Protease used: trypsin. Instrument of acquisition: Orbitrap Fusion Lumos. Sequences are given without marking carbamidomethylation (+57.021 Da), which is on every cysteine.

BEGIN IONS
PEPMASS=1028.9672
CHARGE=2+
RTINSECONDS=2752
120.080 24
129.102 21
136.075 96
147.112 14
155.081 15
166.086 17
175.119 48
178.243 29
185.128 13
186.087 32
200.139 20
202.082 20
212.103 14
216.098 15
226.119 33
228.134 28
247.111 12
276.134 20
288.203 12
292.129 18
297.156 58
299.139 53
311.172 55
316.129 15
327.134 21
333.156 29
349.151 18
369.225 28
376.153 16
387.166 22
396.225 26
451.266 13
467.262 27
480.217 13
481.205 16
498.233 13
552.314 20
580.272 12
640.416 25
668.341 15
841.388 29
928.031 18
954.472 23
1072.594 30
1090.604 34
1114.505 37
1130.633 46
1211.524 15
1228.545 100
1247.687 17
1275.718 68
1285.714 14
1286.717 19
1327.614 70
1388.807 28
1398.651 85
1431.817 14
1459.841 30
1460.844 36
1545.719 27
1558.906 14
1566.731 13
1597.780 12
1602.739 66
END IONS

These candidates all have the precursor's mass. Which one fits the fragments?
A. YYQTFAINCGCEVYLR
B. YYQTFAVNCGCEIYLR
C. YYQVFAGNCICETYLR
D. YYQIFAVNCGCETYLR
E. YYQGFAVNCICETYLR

Option: E; peptide: YYQGFAVNCICETYLR. Matching the b and y ions to the spectrum gives 5 for A, 5 for B, 10 for C, 7 for D and 13 for E.

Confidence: confident, 99%
Peak annotations: 175.119 [y1], 288.203 [y2], 451.266 [y3], 552.314 [y4], 841.388 [y6], 954.472 [y7], 1114.505 [y8], 1228.545 [y9], 1327.614 [y10], 1398.651 [y11], 1545.719 [y12], 1602.739 [y13], 327.134 [b2], 1211.524 [y9-17], 299.139 [a2], 186.087 [QG internal], 276.134 [GFA internal], 292.129 [YQ internal], 333.156 [QGF internal], 349.151 [YQG internal], 120.080 [Imm-F], 136.075 [Imm-Y]